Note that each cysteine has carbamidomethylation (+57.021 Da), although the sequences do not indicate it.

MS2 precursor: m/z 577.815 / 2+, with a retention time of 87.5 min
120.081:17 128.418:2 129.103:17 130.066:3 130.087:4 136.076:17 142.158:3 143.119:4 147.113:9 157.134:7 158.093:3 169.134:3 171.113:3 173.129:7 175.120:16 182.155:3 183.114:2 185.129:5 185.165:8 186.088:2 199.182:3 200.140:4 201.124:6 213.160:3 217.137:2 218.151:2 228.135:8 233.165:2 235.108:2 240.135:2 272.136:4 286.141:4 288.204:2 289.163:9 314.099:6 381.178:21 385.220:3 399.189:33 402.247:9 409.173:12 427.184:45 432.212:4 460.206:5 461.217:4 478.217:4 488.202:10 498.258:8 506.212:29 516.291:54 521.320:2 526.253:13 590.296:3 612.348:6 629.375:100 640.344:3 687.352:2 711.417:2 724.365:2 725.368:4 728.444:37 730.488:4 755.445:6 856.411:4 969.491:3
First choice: [Gln->pyro-Glu]-QDSLVINLNR (99%)
Mods: cyclisation to pyroglutamate on the N-terminus
Theoretical neutral mass: 1153.6091 Da
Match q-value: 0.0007
Protein: FACT complex subunit SPT16 (SUPT16H, Q9Y5B9)
Residues: 648-657
Annotated peaks:
y5: 629.375
y4: 516.291
b4: 427.184
y6: 728.444
a4: 399.189
y1: 175.120
b5: 526.253
b4-H2O: 409.173
y3: 402.247
y2: 289.163
a5: 498.258
int(LV-CO): 185.165
int(IN): 228.135
int(SL-CO): 173.129
int(SL): 201.124
b3: 314.099
y5-NH3: 612.348
int(IN-CO): 200.140
y2-NH3: 272.136
int(LV): 213.160
y3-NH3: 385.220
y1-NH3: 158.093
y6-NH3: 711.417
int(SL-H2O): 183.114

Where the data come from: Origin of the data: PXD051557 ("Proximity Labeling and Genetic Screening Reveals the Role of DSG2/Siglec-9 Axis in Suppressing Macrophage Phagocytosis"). The biological source of the sample is Homo sapiens. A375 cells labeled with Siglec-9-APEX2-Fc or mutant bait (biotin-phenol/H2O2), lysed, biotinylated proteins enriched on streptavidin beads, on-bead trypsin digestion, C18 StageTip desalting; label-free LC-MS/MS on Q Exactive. Sample details: strain: A375 melanoma cell line; material: cells; extract: streptavidin enrichment of biotinylated proteins. Proteins were digested with trypsin. Instrument and fragmentation method: Q Exactive, HCD.